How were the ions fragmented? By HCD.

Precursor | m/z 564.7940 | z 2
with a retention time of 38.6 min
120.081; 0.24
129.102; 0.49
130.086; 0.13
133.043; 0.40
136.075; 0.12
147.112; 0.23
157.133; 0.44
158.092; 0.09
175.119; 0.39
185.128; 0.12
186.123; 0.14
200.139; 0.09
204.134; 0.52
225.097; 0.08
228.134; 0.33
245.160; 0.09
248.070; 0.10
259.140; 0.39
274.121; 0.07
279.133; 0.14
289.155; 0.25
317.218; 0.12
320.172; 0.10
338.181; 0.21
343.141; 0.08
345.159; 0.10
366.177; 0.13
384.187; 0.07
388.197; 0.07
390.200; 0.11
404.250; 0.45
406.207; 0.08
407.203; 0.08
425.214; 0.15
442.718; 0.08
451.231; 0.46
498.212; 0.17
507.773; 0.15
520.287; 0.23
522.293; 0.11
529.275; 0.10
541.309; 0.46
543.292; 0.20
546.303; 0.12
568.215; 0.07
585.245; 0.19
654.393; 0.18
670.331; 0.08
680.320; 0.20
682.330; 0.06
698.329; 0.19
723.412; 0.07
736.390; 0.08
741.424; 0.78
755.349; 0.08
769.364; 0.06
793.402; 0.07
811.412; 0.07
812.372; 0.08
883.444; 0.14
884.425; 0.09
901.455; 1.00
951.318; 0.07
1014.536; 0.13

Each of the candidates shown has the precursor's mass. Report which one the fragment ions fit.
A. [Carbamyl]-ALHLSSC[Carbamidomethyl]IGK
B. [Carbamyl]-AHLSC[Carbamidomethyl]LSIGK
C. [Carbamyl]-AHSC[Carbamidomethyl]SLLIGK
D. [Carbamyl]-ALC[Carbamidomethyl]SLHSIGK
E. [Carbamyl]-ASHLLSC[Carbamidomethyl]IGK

Best fit: D

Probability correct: 99%
Peaks accounted for:
* 901.455 = y8
* 741.424 = y7
* 204.134 = y2
* 129.102 = y1-H2O
* 451.231 = y8(2+)
* 541.309 = y5
* 404.250 = y4
* 133.043 = imm. C(cam)
* 228.134 = b2
* 147.112 = y1
* 338.181 = internal SLH
* 654.393 = y6
* 498.212 = internal C[Carbamidomethyl]SLH
* 425.214 = internal SLHS
* 507.773 = y9(2+)
* 186.123 = y2-H2O
* 883.444 = y8-H2O
* 130.086 = y1-NH3
* 1014.536 = y9
* 317.218 = y3
* 248.070 = internal C[Carbamidomethyl]S
* 320.172 = internal SLH-H2O
* 884.425 = y8-NH3
* 200.139 = a2
* 225.097 = internal HS
* 442.718 = y8-NH3(2+)
* 812.372 = b7
* 723.412 = y7-H2O
* 274.121 = internal LC[Carbamidomethyl]